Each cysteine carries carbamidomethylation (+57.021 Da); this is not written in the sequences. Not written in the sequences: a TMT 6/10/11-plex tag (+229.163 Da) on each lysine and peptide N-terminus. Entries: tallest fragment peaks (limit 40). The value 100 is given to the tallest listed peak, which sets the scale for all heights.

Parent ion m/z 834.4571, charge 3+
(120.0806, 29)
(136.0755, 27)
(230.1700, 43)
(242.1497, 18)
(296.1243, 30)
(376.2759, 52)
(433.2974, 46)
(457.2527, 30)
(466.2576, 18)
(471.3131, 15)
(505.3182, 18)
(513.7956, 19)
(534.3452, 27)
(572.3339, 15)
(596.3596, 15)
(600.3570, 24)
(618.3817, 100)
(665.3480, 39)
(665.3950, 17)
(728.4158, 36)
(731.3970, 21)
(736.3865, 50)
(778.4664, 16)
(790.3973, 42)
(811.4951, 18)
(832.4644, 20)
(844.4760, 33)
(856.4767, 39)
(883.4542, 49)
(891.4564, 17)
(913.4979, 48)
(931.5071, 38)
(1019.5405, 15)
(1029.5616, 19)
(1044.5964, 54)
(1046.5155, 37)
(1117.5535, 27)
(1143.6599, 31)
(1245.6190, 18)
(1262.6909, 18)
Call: ALGFPESLVIQAYFACEK (99%)
Modifications: only the fixed ones
Formula: C111[13C]8H183N23[15N]2O31S
Monoisotopic mass: 2500.3442 Da
Mass error: +2.1 ppm
Explained intensity: 59%
Bond coverage: 14 of 17
Protein: UV excision repair protein RAD23 (RAD23A, A0ABI8ARV7)
Location: 319-336
Taxon: Felis catus
Observed mass: 2500.349 Da
Order taken from the database: A1-G3, P5-E6
Peaks accounted for: 376.2759 y1 | 505.3182 y2 | 665.3480 y3 | 736.3865 y4 | 883.4542 y5 | 1046.5155 y6 | 1117.5535 y7 | 1245.6190 y8 | 471.3131 b3 | 618.3817 b4 | 844.4760 b6 | 931.5071 b7 | 1044.5964 b8 | 1143.6599 b9 | 913.4979 b7-18 | 242.1497 internal IQ | 120.0806 imm F | 136.0755 imm Y | 230.1700 cleaved tag

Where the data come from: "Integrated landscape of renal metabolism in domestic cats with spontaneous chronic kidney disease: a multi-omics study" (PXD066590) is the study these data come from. Organism(s): Felis catus. Sample conditions: material: kidney medulla. Digestion enzyme: trypsin. The instrument in this experiment was Orbitrap Fusion Lumos.